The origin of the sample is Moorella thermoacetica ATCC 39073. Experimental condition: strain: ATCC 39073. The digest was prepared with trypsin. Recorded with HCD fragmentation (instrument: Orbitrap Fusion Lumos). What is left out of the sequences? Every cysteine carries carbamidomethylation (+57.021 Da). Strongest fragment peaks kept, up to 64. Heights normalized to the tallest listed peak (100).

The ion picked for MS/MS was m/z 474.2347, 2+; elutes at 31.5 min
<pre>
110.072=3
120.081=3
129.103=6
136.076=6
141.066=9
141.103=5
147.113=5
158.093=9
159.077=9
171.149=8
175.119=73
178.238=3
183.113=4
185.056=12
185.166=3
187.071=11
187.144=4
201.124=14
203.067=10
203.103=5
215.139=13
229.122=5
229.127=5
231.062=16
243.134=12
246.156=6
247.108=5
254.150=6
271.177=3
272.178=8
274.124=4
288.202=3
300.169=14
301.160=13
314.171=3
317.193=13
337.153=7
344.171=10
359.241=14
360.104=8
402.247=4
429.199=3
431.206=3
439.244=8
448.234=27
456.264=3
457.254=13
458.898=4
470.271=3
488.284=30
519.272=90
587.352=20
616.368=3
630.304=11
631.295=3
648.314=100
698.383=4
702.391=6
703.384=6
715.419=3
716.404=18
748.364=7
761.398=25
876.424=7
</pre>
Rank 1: ADIEAMAAR
Chance of being right: 0.99
PTMs: none | Theoretical neutral mass: 946.4542 Da | Share of listed intensity explained: 57% | Bond coverage: 8 of 8 | Source protein: SLH domain-containing protein (Moth_2341, Q2RG12) | Observed mass: 946.455 Da | Residues the ladder does not order: none
What each peak is: [(158.093, "y1-NH3"), (159.077, "a2"), (175.119, "y1"), (187.071, "b2"), (215.139, "internal-IE-CO"), (229.127, "y2-NH3"), (243.134, "internal-IE"), (246.156, "y2"), (274.124, "internal-AMA"), (300.169, "y3-NH3"), (314.171, "internal-IEA"), (317.193, "y3"), (429.199, "b4"), (431.206, "y4-NH3"), (448.234, "y4"), (519.272, "y5"), (630.304, "y6-H2O"), (648.314, "y6"), (761.398, "y7"), (876.424, "y8")]
Probable co-eluting peptide: DDEVEALR, charge 2, m/z 473.73; its peaks: b2 231.062, y2 288.202, y3 359.241, b3 360.104, y4 488.284, y5 587.352